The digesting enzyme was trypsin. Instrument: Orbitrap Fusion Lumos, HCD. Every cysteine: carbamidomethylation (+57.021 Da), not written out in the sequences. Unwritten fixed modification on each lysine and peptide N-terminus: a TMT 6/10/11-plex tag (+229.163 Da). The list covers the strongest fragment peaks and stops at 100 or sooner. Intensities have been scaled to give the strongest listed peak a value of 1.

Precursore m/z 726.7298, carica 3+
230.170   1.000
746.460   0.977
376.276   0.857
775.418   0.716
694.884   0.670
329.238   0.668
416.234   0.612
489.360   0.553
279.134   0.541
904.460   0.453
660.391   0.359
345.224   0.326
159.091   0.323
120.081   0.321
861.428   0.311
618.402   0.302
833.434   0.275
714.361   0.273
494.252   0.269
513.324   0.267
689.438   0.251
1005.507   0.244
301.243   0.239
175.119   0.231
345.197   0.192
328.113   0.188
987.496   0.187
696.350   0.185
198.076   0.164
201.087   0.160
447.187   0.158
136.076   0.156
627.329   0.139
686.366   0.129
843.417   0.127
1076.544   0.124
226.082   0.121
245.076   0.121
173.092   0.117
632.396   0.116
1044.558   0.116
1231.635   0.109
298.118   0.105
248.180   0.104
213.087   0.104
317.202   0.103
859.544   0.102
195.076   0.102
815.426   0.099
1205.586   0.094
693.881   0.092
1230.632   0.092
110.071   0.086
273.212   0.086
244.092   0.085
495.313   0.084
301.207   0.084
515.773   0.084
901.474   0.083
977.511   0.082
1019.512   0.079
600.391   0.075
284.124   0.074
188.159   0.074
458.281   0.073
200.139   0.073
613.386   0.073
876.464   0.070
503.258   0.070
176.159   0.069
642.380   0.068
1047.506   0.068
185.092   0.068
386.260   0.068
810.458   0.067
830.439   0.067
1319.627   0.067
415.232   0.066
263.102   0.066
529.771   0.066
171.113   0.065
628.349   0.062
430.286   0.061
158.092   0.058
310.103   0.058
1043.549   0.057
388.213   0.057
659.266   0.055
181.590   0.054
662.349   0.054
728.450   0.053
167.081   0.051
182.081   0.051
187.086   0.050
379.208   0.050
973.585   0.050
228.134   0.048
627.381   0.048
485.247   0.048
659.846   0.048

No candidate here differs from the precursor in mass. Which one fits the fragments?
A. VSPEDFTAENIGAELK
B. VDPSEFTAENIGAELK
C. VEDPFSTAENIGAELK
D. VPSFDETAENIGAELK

Candidate D.

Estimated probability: 0.99
Assignments:
230.170,whole tag
746.460,y5+
376.276,y1+
775.418,b5+
329.238,b1+
489.360,y2+
904.460,b6+
660.391,b4+
345.224,y4++
120.081,Imm-F
618.402,y3+
833.434,y13++
513.324,b3+
689.438,y4+
1005.507,b7+
301.243,a1+
987.496,b7-H2O+
201.087,internal AE
447.187,internal PSFD
1076.544,b8+
226.082,internal EN-H2O
245.076,internal DE
173.092,internal TA
632.396,a4+
859.544,y6+
1205.586,b9+
244.092,internal EN
495.313,b3-H2O+
977.511,a7+
600.391,y3-H2O+
200.139,internal NI-CO
876.464,a6+
642.380,b4-H2O+
185.092,internal PS
1319.627,b10+
263.102,internal FD
171.113,internal IG
728.450,y5-H2O+
167.081,internal PS-H2O
973.585,y7+
228.134,internal NI